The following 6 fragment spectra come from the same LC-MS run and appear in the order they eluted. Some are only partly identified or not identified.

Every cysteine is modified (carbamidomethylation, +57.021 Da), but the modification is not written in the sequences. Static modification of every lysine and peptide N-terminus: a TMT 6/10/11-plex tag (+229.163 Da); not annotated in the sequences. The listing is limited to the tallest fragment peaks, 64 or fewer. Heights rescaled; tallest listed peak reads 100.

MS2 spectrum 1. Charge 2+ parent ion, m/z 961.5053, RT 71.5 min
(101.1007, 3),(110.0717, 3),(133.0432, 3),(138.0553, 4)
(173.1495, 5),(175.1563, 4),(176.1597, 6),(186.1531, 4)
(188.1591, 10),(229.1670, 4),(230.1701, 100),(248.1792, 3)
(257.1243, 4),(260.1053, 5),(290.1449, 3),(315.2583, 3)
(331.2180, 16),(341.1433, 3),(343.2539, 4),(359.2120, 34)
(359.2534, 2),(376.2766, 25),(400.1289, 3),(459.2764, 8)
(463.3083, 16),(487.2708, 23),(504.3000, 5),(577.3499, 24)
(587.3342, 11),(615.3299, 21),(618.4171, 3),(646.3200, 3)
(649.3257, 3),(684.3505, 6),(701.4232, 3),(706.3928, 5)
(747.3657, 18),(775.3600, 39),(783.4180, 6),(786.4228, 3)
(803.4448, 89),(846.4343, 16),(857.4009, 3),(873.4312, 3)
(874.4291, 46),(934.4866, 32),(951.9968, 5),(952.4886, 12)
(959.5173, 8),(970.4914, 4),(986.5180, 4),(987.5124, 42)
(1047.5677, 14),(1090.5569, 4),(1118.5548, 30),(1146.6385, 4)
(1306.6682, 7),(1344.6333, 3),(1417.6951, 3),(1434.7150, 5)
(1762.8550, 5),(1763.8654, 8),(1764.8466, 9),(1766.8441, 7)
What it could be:
1. EQQCVIMPENSK picked at isotope +1, probability 0.99
Intensity explained: 84% | Order not fixed by the main ion series: none
Peak assignments:
133.0432,imm C(cam)
230.1701,cleaved tag
257.1243,QQ internal
260.1053,CV internal
331.2180,a1
341.1433,PEN internal
359.2120,b1
376.2766,y1
459.2764,a2
463.3083,y2
487.2708,b2
577.3499,y3
587.3342,a3
615.3299,b3
706.3928,y4
747.3657,a4
775.3600,b4
786.4228,y5-17
803.4448,y5
846.4343,a5
857.4009,b5-17
874.4291,b5
934.4866,y6
951.9968,precursor-18^2
952.4886,precursor-17^2
959.5173,a6
970.4914,b6-17
987.5124,b6
1047.5677,y7
1090.5569,a7
1118.5548,b7
1146.6385,y8
1306.6682,y9
1417.6951,y10-17
1434.7150,y10

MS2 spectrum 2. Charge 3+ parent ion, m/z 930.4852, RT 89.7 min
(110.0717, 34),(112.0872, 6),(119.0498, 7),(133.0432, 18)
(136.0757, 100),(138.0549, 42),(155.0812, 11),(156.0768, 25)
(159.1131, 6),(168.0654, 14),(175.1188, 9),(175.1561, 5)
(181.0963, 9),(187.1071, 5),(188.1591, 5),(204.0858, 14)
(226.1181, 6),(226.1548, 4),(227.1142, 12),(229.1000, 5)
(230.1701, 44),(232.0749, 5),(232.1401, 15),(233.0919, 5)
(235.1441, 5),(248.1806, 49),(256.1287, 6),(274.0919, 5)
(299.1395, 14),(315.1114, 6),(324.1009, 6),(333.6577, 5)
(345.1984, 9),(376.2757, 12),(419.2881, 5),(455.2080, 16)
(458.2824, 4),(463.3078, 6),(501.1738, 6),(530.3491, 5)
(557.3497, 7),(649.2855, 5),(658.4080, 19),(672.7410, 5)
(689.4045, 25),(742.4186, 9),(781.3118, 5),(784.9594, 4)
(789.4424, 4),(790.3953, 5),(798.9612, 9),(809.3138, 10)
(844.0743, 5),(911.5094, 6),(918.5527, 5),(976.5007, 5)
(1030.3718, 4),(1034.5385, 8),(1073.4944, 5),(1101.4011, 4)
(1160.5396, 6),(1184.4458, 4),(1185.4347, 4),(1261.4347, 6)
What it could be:
1. TDLTSANQYM(ox)STVTIQMPANK picked at isotope +1, probability 0.35
2. TDLTSANQYMSTVTIQM(ox)PANK picked at isotope +1, probability 0.05
The fragments leave the site open.
Peak assignments for the leading candidate:
136.0757,imm Y
230.1701,cleaved tag
376.2757,y1
658.4080,y4
789.4424,y5

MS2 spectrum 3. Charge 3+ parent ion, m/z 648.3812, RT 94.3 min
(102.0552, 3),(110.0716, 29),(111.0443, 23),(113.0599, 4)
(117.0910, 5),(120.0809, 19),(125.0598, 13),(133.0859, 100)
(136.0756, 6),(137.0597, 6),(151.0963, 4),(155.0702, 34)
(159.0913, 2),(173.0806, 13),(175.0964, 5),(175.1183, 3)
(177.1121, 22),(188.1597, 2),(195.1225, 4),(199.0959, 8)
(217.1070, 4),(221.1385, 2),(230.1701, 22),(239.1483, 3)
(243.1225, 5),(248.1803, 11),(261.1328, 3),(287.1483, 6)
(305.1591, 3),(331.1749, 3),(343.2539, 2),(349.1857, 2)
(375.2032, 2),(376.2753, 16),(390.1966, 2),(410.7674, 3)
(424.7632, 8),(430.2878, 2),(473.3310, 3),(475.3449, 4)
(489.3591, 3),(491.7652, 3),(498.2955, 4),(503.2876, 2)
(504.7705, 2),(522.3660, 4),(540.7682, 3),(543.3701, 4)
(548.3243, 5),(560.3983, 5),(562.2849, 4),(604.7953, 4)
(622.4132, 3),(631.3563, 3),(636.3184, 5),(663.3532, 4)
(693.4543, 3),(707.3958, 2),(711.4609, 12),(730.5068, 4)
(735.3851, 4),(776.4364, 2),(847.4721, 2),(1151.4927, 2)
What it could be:
1. LSIPAHFVALN(deam)GDK picked at isotope +2, probability 0.65
Peak assignments:
110.0716,imm H
120.0809,imm F
230.1701,cleaved tag
343.2539,b1
376.2753,y1
424.7632,b6^2
430.2878,b2
498.2955,b7^2
543.3701,b3
548.3243,y3
622.4132,b4-18
663.3532,y4
693.4543,b5-18
711.4609,b5
776.4364,y5
847.4721,y6

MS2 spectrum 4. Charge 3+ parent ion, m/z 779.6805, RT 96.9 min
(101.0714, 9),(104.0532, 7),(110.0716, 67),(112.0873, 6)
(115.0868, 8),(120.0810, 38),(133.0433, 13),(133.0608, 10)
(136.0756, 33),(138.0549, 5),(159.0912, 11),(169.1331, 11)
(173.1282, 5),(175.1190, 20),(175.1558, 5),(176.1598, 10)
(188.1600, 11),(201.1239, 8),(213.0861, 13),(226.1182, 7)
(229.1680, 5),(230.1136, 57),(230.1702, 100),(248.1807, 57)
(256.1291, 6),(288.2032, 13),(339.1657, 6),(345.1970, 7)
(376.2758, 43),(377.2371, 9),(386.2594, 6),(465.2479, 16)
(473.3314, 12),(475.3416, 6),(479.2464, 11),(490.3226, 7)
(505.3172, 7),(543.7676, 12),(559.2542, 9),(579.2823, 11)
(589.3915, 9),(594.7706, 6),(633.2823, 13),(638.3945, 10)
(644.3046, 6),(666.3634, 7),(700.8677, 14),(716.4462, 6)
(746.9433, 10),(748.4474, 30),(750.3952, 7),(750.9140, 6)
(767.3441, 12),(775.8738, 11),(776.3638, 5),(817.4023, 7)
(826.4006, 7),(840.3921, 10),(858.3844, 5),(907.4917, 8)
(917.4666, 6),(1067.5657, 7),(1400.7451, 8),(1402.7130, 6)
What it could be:
1. CQDLASFTDDM(ox)ITFGCPN, probability 0.30
Peak assignments:
101.0714,imm Q
104.0532,imm M
120.0810,imm F
133.0433,imm C(cam)
133.0608,y1
213.0861,y2-17
230.1136,y2
230.1702,cleaved tag
633.2823,b3
817.4023,b5

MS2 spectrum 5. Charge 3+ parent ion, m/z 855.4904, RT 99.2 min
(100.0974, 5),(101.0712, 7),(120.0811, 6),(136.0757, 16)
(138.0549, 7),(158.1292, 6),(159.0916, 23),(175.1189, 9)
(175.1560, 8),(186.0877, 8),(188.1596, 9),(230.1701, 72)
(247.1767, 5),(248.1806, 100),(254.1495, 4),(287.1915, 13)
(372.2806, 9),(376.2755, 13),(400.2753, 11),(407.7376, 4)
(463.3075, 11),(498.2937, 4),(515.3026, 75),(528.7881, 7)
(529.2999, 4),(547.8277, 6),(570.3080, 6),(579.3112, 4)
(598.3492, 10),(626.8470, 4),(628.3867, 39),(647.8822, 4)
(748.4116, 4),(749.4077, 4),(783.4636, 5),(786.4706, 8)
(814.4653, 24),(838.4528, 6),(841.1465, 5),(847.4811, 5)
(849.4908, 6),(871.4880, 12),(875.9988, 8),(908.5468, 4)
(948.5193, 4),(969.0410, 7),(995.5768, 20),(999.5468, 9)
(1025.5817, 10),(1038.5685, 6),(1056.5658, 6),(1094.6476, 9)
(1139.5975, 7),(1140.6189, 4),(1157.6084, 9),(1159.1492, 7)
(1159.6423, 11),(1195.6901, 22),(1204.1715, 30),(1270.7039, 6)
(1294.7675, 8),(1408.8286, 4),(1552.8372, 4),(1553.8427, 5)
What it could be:
1. SSTFQYITLLKDM(ox)WK, probability 0.25
Peak assignments:
101.0712,imm Q
120.0811,imm F
136.0757,imm Y
159.0916,imm W
230.1701,cleaved tag
376.2755,y1
647.8822,y6^2
849.4908,precursor-18^3
1038.5685,b7-18
1056.5658,b7
1139.5975,b8-18
1157.6084,b8
1270.7039,b9
1294.7675,y6

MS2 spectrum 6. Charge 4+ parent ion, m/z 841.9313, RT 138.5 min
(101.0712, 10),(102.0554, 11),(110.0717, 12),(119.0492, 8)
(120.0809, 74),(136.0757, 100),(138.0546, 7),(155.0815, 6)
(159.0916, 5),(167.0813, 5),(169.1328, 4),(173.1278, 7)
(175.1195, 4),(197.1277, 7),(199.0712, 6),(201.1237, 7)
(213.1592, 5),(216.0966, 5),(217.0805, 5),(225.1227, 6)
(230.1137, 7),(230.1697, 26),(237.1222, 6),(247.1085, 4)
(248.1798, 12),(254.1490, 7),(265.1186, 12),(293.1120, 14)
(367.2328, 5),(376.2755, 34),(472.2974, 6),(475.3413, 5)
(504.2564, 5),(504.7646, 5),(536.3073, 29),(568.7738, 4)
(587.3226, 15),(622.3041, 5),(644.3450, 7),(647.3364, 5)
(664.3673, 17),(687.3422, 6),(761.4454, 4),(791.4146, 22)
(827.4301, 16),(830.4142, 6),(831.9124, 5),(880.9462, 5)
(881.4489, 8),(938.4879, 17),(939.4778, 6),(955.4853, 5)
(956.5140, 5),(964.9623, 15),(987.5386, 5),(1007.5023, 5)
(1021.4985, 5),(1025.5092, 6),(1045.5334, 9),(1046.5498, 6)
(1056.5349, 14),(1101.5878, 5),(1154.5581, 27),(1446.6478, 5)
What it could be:
1. IEN(deam)GFFSEYELTYVLATVTQYQCK picked at isotope +2, probability 0.90
Intensity explained: 71% | Order not fixed by the main ion series: I1-E2, Y9-V18
Peak assignments:
101.0712,imm Q
102.0554,imm E
120.0809,imm F
136.0757,imm Y
173.1278,TV-28 internal
199.0712,SE-18 internal
201.1237,TV internal
213.1592,VL internal
217.0805,SE internal
230.1137,TQ internal
230.1697,cleaved tag
237.1222,TY-28 internal
247.1085,TY-18 internal
265.1186,TY internal
293.1120,EY internal
376.2755,y1
472.2974,b2
536.3073,y2
587.3226,b3
644.3450,b4
647.3364,y3-17
664.3673,y3
791.4146,b5
827.4301,y4
938.4879,b6
955.4853,y5
1007.5023,b7-18
1025.5092,b7
1056.5349,y6
1154.5581,b8

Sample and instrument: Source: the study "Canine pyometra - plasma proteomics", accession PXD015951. The specimen is from Canis lupus familiaris. Plasma proteome profiles of dogs with pyometra, a uterine inflammatory disease from secondary bacterial infection, were compared with clinically healthy dogs. Six healthy and six affected bitches were analysed with TMT sixplex labelling, with a pooled internal standard in each set. Lithium-heparin plasma; BCA, reduction (DTT), alkylation (IAA), acetone precipitation, trypsin digestion; TMT sixplex labelling with pooled internal standard at 126; nanoLC C18 50 cm, 120 min gradient; Q Exactive Plus DDA Top8 positive mode, HCD. Enzyme used for proteolysis: trypsin. Measured on Q Exactive Plus.